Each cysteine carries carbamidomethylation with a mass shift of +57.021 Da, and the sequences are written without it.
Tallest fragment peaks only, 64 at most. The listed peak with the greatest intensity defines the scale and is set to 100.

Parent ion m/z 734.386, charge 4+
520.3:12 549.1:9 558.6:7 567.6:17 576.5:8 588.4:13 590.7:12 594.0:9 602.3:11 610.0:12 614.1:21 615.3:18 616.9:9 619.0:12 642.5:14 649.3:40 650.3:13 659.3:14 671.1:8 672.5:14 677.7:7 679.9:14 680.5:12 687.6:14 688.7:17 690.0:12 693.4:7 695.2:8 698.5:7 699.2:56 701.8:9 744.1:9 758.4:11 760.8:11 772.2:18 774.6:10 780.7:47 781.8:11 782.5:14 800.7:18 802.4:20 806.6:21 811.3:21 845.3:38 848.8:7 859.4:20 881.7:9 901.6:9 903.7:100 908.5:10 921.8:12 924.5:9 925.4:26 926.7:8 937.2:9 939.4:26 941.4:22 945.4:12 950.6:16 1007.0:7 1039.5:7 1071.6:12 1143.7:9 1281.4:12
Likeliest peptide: INMCGLTTKNLEYVATSIHEAVTKIQ
Confidence: 99%
Lower-ranked matches: none
Chemical formula: C127H212N34O41S2 | Theoretical neutral mass: 2933.4991 Da | Explained intensity: 25% | Bond coverage: 8 of 25 | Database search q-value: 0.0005 | Protein: Aspartate aminotransferase, cytoplasmic (GOT1, P33097) | Location: 388-413 | Organism: Bos taurus | Precursor neutral mass: 2933.515 Da
Annotated peaks:
520.3 12 n/a
549.1 9 n/a
558.6 7 n/a
567.6 17 n/a
576.5 8 n/a
588.4 13 y5
590.7 12 n/a
594.0 9 n/a
602.3 11 n/a
610.0 12 n/a
614.1 21 n/a
615.3 18 n/a
616.9 9 n/a
619.0 12 n/a
642.5 14 n/a
649.3 40 y12^2
650.3 13 n/a
659.3 14 y6
671.1 8 n/a
672.5 14 n/a
677.7 7 n/a
679.9 14 n/a
680.5 12 n/a
687.6 14 n/a
688.7 17 n/a
690.0 12 n/a
693.4 7 n/a
695.2 8 n/a
698.5 7 n/a
699.2 56 y13^2
701.8 9 n/a
744.1 9 n/a
758.4 11 n/a
760.8 11 n/a
772.2 18 n/a
774.6 10 n/a
780.7 47 y14^2
781.8 11 n/a
782.5 14 n/a
800.7 18 n/a
802.4 20 n/a
806.6 21 n/a
811.3 21 n/a
845.3 38 y15^2
848.8 7 n/a
859.4 20 n/a
881.7 9 n/a
901.6 9 y16^2
903.7 100 n/a
908.5 10 y8-17
921.8 12 n/a
924.5 9 n/a
925.4 26 y8
926.7 8 n/a
937.2 9 n/a
939.4 26 n/a
941.4 22 n/a
945.4 12 n/a
950.6 16 n/a
1007.0 7 n/a
1039.5 7 n/a
1071.6 12 n/a
1143.7 9 n/a
1281.4 12 n/a

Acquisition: The material is from Bos taurus. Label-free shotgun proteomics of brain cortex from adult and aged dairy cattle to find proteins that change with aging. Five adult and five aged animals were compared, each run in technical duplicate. Sample conditions: material: brain cortex; health: healthy; treatment: aged (16-24 years). Protease: trypsin. The spectra come from LTQ Orbitrap, and fragmentation was by CID. MS2 resolution: low (0.5 m/z tolerance).